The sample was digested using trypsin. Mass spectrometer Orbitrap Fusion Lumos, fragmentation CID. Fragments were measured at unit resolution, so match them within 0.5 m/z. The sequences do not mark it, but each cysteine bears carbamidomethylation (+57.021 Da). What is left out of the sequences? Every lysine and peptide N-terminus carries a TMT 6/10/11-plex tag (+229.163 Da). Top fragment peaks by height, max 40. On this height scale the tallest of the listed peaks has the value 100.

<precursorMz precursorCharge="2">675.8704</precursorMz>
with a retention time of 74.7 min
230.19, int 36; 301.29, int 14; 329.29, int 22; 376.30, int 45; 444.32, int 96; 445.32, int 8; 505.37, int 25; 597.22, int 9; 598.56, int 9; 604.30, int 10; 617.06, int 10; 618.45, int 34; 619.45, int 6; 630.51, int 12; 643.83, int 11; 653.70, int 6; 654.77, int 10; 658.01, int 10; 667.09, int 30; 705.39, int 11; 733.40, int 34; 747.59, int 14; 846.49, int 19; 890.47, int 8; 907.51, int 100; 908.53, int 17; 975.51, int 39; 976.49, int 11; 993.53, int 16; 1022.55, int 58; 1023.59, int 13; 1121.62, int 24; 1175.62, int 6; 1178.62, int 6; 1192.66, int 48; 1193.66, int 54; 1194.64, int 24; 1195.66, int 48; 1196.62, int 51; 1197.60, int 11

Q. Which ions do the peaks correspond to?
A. 376.30 -> y1; 505.37 -> y2; 618.45 -> y3; 747.59 -> y4; 907.51 -> y5; 1022.55 -> y6; 329.29 -> b1; 444.32 -> b2; 604.30 -> b3; 733.40 -> b4; 846.49 -> b5; 975.51 -> b6; 890.47 -> y5-NH3; 301.29 -> a1; 705.39 -> a4; 667.09 -> p-H2O²⁺; 619.45 -> y3 M+1; 908.53 -> y5 M+1; 976.49 -> b6 M+1; 1023.59 -> y6 M+1

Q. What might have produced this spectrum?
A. VDCEIEK
Probability correct: 99%
Close rivals: none close

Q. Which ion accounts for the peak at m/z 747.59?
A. The peak at m/z 747.59 comes from y4, that is, the last 4 residues (EIEK), charge 1+.

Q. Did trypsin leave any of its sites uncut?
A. No, none.

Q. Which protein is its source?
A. Collagen alpha-6(VI) chain (Col6a6, Q8C6K9), residues 991 to 997.